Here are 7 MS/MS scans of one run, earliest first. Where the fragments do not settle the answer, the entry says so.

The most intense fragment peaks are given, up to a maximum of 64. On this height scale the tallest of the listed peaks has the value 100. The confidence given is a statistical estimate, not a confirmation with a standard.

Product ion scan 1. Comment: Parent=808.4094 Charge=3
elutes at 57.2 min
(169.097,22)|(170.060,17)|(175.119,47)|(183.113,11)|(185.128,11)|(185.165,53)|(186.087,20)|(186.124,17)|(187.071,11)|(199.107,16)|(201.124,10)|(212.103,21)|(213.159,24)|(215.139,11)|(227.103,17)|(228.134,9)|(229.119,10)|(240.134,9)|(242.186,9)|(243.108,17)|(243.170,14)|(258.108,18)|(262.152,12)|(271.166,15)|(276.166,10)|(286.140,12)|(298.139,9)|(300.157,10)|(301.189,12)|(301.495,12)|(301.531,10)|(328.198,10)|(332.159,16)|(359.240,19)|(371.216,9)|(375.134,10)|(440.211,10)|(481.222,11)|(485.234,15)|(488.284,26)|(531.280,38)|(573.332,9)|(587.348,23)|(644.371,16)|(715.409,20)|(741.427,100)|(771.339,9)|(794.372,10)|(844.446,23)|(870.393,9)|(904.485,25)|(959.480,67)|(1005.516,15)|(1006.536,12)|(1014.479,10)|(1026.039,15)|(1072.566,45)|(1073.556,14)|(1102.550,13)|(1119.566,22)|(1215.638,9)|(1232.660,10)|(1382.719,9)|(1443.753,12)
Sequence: MDQTTGVSAAEVLNTYPAGELVR picked at isotope +1
Match probability: 0.90
Competing matches: n/a
Molecular formula: C103H168N28O37S | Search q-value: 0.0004
Identified fragments:
(169.097,22) <?>|(170.060,17) <?>|(175.119,47) <y1>|(183.113,11) <?>|(185.128,11) <?>|(185.165,53) <?>|(186.087,20) <?>|(186.124,17) <?>|(187.071,11) <?>|(199.107,16) <?>|(201.124,10) <?>|(212.103,21) <?>|(213.159,24) <?>|(215.139,11) <?>|(227.103,17) <?>|(228.134,9) <?>|(229.119,10) <?>|(240.134,9) <?>|(242.186,9) <?>|(243.108,17) <?>|(243.170,14) <?>|(258.108,18) <int(AGE)>|(262.152,12) <?>|(271.166,15) <?>|(276.166,10) <?>|(286.140,12) <?>|(298.139,9) <?>|(300.157,10) <int(AEV)>|(301.189,12) <?>|(301.495,12) <?>|(301.531,10) <?>|(328.198,10) <?>|(332.159,16) <int(YPA)>|(359.240,19) <?>|(371.216,9) <y7++>|(375.134,10) <b3>|(440.211,10) <?>|(481.222,11) <?>|(485.234,15) <?>|(488.284,26) <?>|(531.280,38) <?>|(573.332,9) <y5>|(587.348,23) <?>|(644.371,16) <y6>|(715.409,20) <?>|(741.427,100) <y7>|(771.339,9) <?>|(794.372,10) <?>|(844.446,23) <?>|(870.393,9) <?>|(904.485,25) <y8>|(959.480,67) <?>|(1005.516,15) <y9>|(1006.536,12) <?>|(1014.479,10) <?>|(1026.039,15) <?>|(1072.566,45) <?>|(1073.556,14) <?>|(1102.550,13) <y10-NH3>|(1119.566,22) <y10>|(1215.638,9) <y11-NH3>|(1232.660,10) <y11>|(1382.719,9) <?>|(1443.753,12) <y13-NH3>

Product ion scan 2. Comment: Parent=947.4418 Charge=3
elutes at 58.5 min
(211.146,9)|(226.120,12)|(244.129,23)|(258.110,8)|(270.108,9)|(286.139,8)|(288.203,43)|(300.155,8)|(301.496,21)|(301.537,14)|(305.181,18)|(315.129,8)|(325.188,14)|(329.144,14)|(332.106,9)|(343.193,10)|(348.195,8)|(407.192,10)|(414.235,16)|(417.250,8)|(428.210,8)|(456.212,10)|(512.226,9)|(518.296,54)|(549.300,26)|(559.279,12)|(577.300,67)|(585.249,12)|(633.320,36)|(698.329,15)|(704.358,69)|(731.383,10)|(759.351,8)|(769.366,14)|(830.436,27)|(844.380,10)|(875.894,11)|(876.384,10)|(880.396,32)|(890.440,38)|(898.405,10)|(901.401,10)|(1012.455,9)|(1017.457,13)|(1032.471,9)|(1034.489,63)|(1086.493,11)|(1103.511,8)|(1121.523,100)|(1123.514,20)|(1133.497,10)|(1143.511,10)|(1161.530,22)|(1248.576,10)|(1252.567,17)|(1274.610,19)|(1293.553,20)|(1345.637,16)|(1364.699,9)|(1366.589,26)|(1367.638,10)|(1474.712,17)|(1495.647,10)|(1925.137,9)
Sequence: KN[Deamidated]GLYPGVSDELAENMSSGWADTELR
Match probability: 0.95
Competing matches: n/a
Molecular formula: C121H186N32O45S | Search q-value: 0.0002
Identified fragments:
(211.146,9) <?>|(226.120,12) <b2-H2O>|(244.129,23) <b2>|(258.110,8) <?>|(270.108,9) <?>|(286.139,8) <int(N[Deamidated]GL)>|(288.203,43) <y2>|(300.155,8) <?>|(301.496,21) <?>|(301.537,14) <?>|(305.181,18) <?>|(315.129,8) <int(AEN)>|(325.188,14) <?>|(329.144,14) <?>|(332.106,9) <int(SDE)>|(343.193,10) <?>|(348.195,8) <?>|(407.192,10) <?>|(414.235,16) <b4>|(417.250,8) <y3>|(428.210,8) <?>|(456.212,10) <int(PGVSD)>|(512.226,9) <?>|(518.296,54) <y4>|(549.300,26) <a5>|(559.279,12) <b5-H2O>|(577.300,67) <b5>|(585.249,12) <int(PGVSDE)>|(633.320,36) <y5>|(698.329,15) <?>|(704.358,69) <y6>|(731.383,10) <b7>|(759.351,8) <?>|(769.366,14) <?>|(830.436,27) <b8>|(844.380,10) <?>|(875.894,11) <?>|(876.384,10) <?>|(880.396,32) <?>|(890.440,38) <y7>|(898.405,10) <?>|(901.401,10) <?>|(1012.455,9) <?>|(1017.457,13) <y9-NH3>|(1032.471,9) <?>|(1034.489,63) <y9>|(1086.493,11) <?>|(1103.511,8) <y10-H2O>|(1121.523,100) <y10>|(1123.514,20) <y21-H2O++>|(1133.497,10) <?>|(1143.511,10) <b11-H2O>|(1161.530,22) <b11>|(1248.576,10) <?>|(1252.567,17) <y11>|(1274.610,19) <b12>|(1293.553,20) <?>|(1345.637,16) <b13>|(1364.699,9) <?>|(1366.589,26) <y12>|(1367.638,10) <?>|(1474.712,17) <b14>|(1495.647,10) <y13>|(1925.137,9) <?>

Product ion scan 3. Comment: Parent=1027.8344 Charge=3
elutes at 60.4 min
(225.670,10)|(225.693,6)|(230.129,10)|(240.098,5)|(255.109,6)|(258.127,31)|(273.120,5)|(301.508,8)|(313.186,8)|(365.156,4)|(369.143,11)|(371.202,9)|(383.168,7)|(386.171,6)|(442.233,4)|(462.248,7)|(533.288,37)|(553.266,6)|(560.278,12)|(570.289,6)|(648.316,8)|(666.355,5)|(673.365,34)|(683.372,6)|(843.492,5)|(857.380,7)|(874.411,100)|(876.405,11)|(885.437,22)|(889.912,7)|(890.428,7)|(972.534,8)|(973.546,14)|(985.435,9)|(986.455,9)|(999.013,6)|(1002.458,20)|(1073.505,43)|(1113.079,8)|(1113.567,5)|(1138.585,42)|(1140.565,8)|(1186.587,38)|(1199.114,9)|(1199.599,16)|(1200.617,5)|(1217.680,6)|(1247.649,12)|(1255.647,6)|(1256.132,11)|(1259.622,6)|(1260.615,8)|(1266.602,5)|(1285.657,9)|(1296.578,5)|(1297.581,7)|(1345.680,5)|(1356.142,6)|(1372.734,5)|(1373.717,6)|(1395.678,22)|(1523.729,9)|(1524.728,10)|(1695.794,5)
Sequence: AWITDQYDRFVQGN[Deamidated]TVLAQPEDAGMVR
Match probability: 0.90
Competing matches: n/a
Molecular formula: C135H205N37O44S | Protein: Phosphoribosylformylglycinamidine synthase subunit PurL (purL, A0ABY6I7X6)
Identified fragments:
(225.670,10) <?>|(225.693,6) <?>|(230.129,10) <a2>|(240.098,5) <?>|(255.109,6) <?>|(258.127,31) <b2>|(273.120,5) <?>|(301.508,8) <?>|(313.186,8) <int(LAQ)>|(365.156,4) <?>|(369.143,11) <?>|(371.202,9) <b3>|(383.168,7) <?>|(386.171,6) <?>|(442.233,4) <?>|(462.248,7) <y4>|(533.288,37) <y5>|(553.266,6) <?>|(560.278,12) <?>|(570.289,6) <?>|(648.316,8) <y6>|(666.355,5) <?>|(673.365,34) <?>|(683.372,6) <?>|(843.492,5) <?>|(857.380,7) <y8-NH3>|(874.411,100) <y8>|(876.405,11) <?>|(885.437,22) <?>|(889.912,7) <b15-H2O++>|(890.428,7) <?>|(972.534,8) <?>|(973.546,14) <?>|(985.435,9) <y9-NH3>|(986.455,9) <?>|(999.013,6) <?>|(1002.458,20) <y9>|(1073.505,43) <y10>|(1113.079,8) <?>|(1113.567,5) <?>|(1138.585,42) <?>|(1140.565,8) <?>|(1186.587,38) <y11>|(1199.114,9) <?>|(1199.599,16) <?>|(1200.617,5) <?>|(1217.680,6) <?>|(1247.649,12) <?>|(1255.647,6) <?>|(1256.132,11) <?>|(1259.622,6) <?>|(1260.615,8) <?>|(1266.602,5) <b22-NH3++>|(1285.657,9) <y12>|(1296.578,5) <?>|(1297.581,7) <?>|(1345.680,5) <?>|(1356.142,6) <y24++>|(1372.734,5) <?>|(1373.717,6) <?>|(1395.678,22) <b11>|(1523.729,9) <b12>|(1524.728,10) <b12 isotope>|(1695.794,5) <b14>

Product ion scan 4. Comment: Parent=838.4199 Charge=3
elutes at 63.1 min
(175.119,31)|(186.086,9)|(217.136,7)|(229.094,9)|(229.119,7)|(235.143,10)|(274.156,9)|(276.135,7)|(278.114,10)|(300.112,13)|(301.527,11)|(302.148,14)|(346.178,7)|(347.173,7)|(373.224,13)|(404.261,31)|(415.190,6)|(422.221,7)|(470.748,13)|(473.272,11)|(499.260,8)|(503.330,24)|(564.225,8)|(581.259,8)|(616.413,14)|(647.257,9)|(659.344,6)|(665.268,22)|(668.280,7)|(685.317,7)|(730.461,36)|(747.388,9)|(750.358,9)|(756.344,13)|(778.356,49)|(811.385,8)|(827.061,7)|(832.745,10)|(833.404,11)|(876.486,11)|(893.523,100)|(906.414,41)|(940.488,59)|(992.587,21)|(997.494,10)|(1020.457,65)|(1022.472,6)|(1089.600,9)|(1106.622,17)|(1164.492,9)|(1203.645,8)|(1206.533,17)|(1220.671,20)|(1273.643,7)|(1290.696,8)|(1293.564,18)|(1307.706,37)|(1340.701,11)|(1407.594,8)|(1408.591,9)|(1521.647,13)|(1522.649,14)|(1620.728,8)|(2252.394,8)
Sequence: C[Pyro-carbamidomethyl]RYTTIQNWSNNVYNLVTKR
Match probability: 0.75
Competing matches: n/a
Identified fragments:
(175.119,31) <y1>|(186.086,9) <?>|(217.136,7) <?>|(229.094,9) <int(NN)>|(229.119,7) <?>|(235.143,10) <?>|(274.156,9) <?>|(276.135,7) <?>|(278.114,10) <int(YN)>|(300.112,13) <b2>|(301.527,11) <?>|(302.148,14) <?>|(346.178,7) <?>|(347.173,7) <?>|(373.224,13) <?>|(404.261,31) <y3>|(415.190,6) <int(SNNV)>|(422.221,7) <?>|(470.748,13) <?>|(473.272,11) <?>|(499.260,8) <?>|(503.330,24) <y4>|(564.225,8) <b4>|(581.259,8) <?>|(616.413,14) <y5>|(647.257,9) <b5-H2O>|(659.344,6) <?>|(665.268,22) <b5>|(668.280,7) <?>|(685.317,7) <?>|(730.461,36) <y6>|(747.388,9) <y12++>|(750.358,9) <a6>|(756.344,13) <?>|(778.356,49) <b6>|(811.385,8) <?>|(827.061,7) <?>|(832.745,10) <precursor-NH3+++>|(833.404,11) <?>|(876.486,11) <y7-NH3>|(893.523,100) <y7>|(906.414,41) <b7>|(940.488,59) <?>|(992.587,21) <y8>|(997.494,10) <?>|(1020.457,65) <b8>|(1022.472,6) <?>|(1089.600,9) <y9-NH3>|(1106.622,17) <y9>|(1164.492,9) <?>|(1203.645,8) <y10-NH3>|(1206.533,17) <b9>|(1220.671,20) <y10>|(1273.643,7) <?>|(1290.696,8) <y11-NH3>|(1293.564,18) <b10>|(1307.706,37) <y11>|(1340.701,11) <?>|(1407.594,8) <b11>|(1408.591,9) <b11 isotope>|(1521.647,13) <b12>|(1522.649,14) <b12 isotope>|(1620.728,8) <b13>|(2252.394,8) <?>

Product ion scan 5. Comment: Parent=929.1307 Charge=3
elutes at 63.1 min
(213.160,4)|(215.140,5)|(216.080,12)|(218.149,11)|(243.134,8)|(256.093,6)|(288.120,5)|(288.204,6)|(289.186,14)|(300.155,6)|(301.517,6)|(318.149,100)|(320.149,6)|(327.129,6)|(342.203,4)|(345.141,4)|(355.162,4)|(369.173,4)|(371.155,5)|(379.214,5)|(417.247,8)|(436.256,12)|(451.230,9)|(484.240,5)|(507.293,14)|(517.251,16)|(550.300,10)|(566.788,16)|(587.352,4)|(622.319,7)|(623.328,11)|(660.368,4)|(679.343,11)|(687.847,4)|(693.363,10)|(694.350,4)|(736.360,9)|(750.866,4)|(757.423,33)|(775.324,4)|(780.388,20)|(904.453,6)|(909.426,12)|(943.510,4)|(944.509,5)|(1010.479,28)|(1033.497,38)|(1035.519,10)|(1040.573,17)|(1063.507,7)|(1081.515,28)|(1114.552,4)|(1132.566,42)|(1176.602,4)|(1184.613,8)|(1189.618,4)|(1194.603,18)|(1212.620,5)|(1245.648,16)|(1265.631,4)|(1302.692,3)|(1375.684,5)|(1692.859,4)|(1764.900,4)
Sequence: DVVHVEGPAEVIEGSALATESADAFAAK picked at isotope +2
Match probability: 0.99
Competing matches: n/a
Molecular formula: C121H191N31O44 | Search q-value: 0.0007
Identified fragments:
(213.160,4) <int(VI)>|(215.140,5) <int(IE-CO)>|(216.080,12) <?>|(218.149,11) <y2>|(243.134,8) <int(IE)>|(256.093,6) <?>|(288.120,5) <int(ESA)>|(288.204,6) <?>|(289.186,14) <y3>|(300.155,6) <int(AEV)>|(301.517,6) <?>|(318.149,100) <?>|(320.149,6) <?>|(327.129,6) <?>|(342.203,4) <int(EVI)>|(345.141,4) <int(EGSA)>|(355.162,4) <int(EGPA)>|(369.173,4) <?>|(371.155,5) <?>|(379.214,5) <?>|(417.247,8) <?>|(436.256,12) <y4>|(451.230,9) <b4>|(484.240,5) <?>|(507.293,14) <y5>|(517.251,16) <b10++>|(550.300,10) <b5>|(566.788,16) <b11++>|(587.352,4) <?>|(622.319,7) <y6>|(623.328,11) <b12++>|(660.368,4) <?>|(679.343,11) <b6>|(687.847,4) <b13++>|(693.363,10) <y7>|(694.350,4) <?>|(736.360,9) <b7>|(750.866,4) <b15-H2O++>|(757.423,33) <?>|(775.324,4) <?>|(780.388,20) <y8>|(904.453,6) <b9>|(909.426,12) <y9>|(943.510,4) <?>|(944.509,5) <?>|(1010.479,28) <y10>|(1033.497,38) <b10>|(1035.519,10) <?>|(1040.573,17) <?>|(1063.507,7) <y11-H2O>|(1081.515,28) <y11>|(1114.552,4) <b11-H2O>|(1132.566,42) <b11>|(1176.602,4) <y12-H2O>|(1184.613,8) <?>|(1189.618,4) <?>|(1194.603,18) <y12>|(1212.620,5) <?>|(1245.648,16) <b12>|(1265.631,4) <y13>|(1302.692,3) <?>|(1375.684,5) <?>|(1692.859,4) <?>|(1764.900,4) <?>

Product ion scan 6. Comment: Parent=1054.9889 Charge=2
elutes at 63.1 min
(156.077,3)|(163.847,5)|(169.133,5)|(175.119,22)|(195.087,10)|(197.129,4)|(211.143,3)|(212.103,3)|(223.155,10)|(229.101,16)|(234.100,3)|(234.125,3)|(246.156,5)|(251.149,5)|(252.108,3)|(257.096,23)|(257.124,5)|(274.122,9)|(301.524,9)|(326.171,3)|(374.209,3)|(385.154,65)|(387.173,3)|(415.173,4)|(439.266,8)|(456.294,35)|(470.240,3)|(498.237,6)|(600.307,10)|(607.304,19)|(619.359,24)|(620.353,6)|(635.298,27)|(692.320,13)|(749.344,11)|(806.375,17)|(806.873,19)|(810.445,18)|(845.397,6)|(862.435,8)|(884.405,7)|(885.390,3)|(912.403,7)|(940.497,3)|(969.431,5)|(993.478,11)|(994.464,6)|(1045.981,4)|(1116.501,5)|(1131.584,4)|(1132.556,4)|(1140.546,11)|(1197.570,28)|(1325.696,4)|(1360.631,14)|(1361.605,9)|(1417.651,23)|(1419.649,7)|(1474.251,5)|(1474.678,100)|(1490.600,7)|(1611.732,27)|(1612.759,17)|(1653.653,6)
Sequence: C[Pyro-carbamidomethyl]LQLHGGYGFMNEYPIAR
Match probability: 0.75
Competing matches: n/a
Identified fragments:
(156.077,3) <?>|(163.847,5) <?>|(169.133,5) <?>|(175.119,22) <y1>|(195.087,10) <int(HG)>|(197.129,4) <?>|(211.143,3) <int(PI)>|(212.103,3) <?>|(223.155,10) <int(LH-CO)>|(229.101,16) <a2>|(234.100,3) <?>|(234.125,3) <?>|(246.156,5) <y2>|(251.149,5) <int(LH)>|(252.108,3) <int(HGG)>|(257.096,23) <b2>|(257.124,5) <?>|(274.122,9) <?>|(301.524,9) <?>|(326.171,3) <?>|(374.209,3) <int(YPI)>|(385.154,65) <b3>|(387.173,3) <?>|(415.173,4) <int(HGGY)>|(439.266,8) <y4-NH3>|(456.294,35) <y4>|(470.240,3) <a4>|(498.237,6) <b4>|(600.307,10) <?>|(607.304,19) <a5>|(619.359,24) <y5>|(620.353,6) <?>|(635.298,27) <b5>|(692.320,13) <b6>|(749.344,11) <b7>|(806.375,17) <y14++>|(806.873,19) <y14++ isotope>|(810.445,18) <?>|(845.397,6) <?>|(862.435,8) <y7>|(884.405,7) <a8>|(885.390,3) <?>|(912.403,7) <b8>|(940.497,3) <?>|(969.431,5) <b9>|(993.478,11) <y8>|(994.464,6) <?>|(1045.981,4) <precursor-H2O++>|(1116.501,5) <b10>|(1131.584,4) <?>|(1132.556,4) <?>|(1140.546,11) <y9>|(1197.570,28) <y10>|(1325.696,4) <?>|(1360.631,14) <y11>|(1361.605,9) <?>|(1417.651,23) <y12>|(1419.649,7) <?>|(1474.251,5) <?>|(1474.678,100) <y13>|(1490.600,7) <b13>|(1611.732,27) <y14>|(1612.759,17) <?>|(1653.653,6) <b14>

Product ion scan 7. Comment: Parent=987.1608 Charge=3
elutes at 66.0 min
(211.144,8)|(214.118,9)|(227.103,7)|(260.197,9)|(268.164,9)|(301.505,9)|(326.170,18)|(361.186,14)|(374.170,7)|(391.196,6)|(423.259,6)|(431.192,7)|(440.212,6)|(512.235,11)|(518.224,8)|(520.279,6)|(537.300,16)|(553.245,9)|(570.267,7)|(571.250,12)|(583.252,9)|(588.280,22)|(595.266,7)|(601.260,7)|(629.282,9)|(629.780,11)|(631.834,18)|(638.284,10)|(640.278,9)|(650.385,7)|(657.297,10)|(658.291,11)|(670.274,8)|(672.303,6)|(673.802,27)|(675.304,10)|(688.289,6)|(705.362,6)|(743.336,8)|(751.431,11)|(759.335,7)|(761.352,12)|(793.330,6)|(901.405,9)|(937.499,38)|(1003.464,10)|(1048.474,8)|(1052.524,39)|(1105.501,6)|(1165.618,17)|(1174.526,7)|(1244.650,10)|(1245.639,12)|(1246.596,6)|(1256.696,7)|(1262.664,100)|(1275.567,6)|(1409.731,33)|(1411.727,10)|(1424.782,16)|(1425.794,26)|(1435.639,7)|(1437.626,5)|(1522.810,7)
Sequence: ATIGNMSPEFGSTAAIFPIDGETLNYLK picked at isotope +2
Match probability: 0.99
Competing matches: n/a
Molecular formula: C133H205N31O43S | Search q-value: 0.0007
Identified fragments:
(211.144,8) <int(PI)>|(214.118,9) <?>|(227.103,7) <int(PE)>|(260.197,9) <y2>|(268.164,9) <b3-H2O>|(301.505,9) <?>|(326.170,18) <int(PID)>|(361.186,14) <?>|(374.170,7) <int(PEF)>|(391.196,6) <int(LNY)>|(423.259,6) <y3>|(431.192,7) <int(PEFG)>|(440.212,6) <b5-NH3>|(512.235,11) <int(PIDGE)>|(518.224,8) <int(PEFGS)>|(520.279,6) <y4-NH3>|(537.300,16) <y4>|(553.245,9) <?>|(570.267,7) <b6-H2O>|(571.250,12) <b6-NH3>|(583.252,9) <?>|(588.280,22) <b6>|(595.266,7) <?>|(601.260,7) <?>|(629.282,9) <?>|(629.780,11) <?>|(631.834,18) <y11++>|(638.284,10) <?>|(640.278,9) <?>|(650.385,7) <y5>|(657.297,10) <b7-H2O>|(658.291,11) <b7-NH3>|(670.274,8) <?>|(672.303,6) <?>|(673.802,27) <?>|(675.304,10) <b7>|(688.289,6) <?>|(705.362,6) <y12++>|(743.336,8) <?>|(751.431,11) <y6>|(759.335,7) <?>|(761.352,12) <?>|(793.330,6) <?>|(901.405,9) <b9>|(937.499,38) <y8>|(1003.464,10) <?>|(1048.474,8) <b10>|(1052.524,39) <y9>|(1105.501,6) <b11>|(1165.618,17) <y10>|(1174.526,7) <b12-H2O>|(1244.650,10) <y11-H2O>|(1245.639,12) <y11-NH3>|(1246.596,6) <?>|(1256.696,7) <?>|(1262.664,100) <y11>|(1275.567,6) <b13-H2O>|(1409.731,33) <y12>|(1411.727,10) <?>|(1424.782,16) <?>|(1425.794,26) <?>|(1435.639,7) <b15>|(1437.626,5) <?>|(1522.810,7) <y13>

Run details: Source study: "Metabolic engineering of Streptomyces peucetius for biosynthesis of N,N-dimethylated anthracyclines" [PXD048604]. The sample derives from Streptomyces peucetius subsp. caesius. Protease for the digest: trypsin. For these measurements the instrument was Q Exactive HF and fragmentation was done by HCD.